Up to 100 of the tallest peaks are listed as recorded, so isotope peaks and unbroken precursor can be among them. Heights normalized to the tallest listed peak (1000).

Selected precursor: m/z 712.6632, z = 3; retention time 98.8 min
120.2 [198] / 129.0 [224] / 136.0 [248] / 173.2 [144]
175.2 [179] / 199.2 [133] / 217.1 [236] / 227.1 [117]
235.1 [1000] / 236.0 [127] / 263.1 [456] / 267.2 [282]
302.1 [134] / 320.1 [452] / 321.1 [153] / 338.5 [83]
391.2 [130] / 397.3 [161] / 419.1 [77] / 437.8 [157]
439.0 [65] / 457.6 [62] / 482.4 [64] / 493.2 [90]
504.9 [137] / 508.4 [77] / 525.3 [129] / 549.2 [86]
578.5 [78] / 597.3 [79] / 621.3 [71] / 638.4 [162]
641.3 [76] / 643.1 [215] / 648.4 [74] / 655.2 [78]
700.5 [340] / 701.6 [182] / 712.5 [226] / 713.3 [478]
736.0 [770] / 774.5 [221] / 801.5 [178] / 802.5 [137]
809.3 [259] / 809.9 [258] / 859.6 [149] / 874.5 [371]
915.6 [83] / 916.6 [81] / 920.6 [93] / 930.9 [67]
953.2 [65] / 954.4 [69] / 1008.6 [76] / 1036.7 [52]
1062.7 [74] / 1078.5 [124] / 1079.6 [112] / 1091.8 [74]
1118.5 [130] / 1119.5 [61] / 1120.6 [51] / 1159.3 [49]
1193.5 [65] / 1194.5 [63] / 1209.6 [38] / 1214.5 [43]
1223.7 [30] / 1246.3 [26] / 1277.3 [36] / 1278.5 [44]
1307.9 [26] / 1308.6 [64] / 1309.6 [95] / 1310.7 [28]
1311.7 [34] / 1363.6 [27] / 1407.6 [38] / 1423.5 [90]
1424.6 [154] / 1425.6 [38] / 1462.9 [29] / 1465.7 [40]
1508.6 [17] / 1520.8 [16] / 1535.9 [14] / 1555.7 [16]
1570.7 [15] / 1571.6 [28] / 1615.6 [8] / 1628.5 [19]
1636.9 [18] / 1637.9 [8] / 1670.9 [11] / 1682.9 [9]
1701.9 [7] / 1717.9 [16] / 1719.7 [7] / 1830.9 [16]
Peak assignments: y3 (397.3); y3^2 (199.2); y4 (525.3); y5 (638.4); y6 (801.5); y7 (915.6); y8 (1078.5); y9^2 (597.3); y10 (1308.6); y11 (1423.5); y12 (1570.7); y13 (1717.9); y13^2 (859.6); b2 (263.1); b3 (320.1); b4 (419.1); y1-H2O (129.0); y5-NH3 (621.3); b3-H2O (302.1); b5-NH3 (549.2); a2 (235.1); a4 (391.2); imm. F (120.2); imm. Y (136.0)
Candidate: DFGVFFDDDYNYLQHLK (confident)
Molecular formula: C101H134N22O30
Monoisotopic mass: 2134.9636 Da
Precursor mass error: +1.9 ppm
Intensity explained: 36%
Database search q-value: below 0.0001
Taxon: Xenopus laevis
Observed mass: 2134.968 Da

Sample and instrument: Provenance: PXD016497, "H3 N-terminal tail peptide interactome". Source species: Xenopus laevis. Recorded for this sample: material: egg extract; extract: biotinylated H3.3 N-terminal tail peptide pull-down, streptavidin beads. Proteins were proteolysed with trypsin. Setup: Orbitrap Fusion, HCD. Fragment tolerance: 0.5 m/z.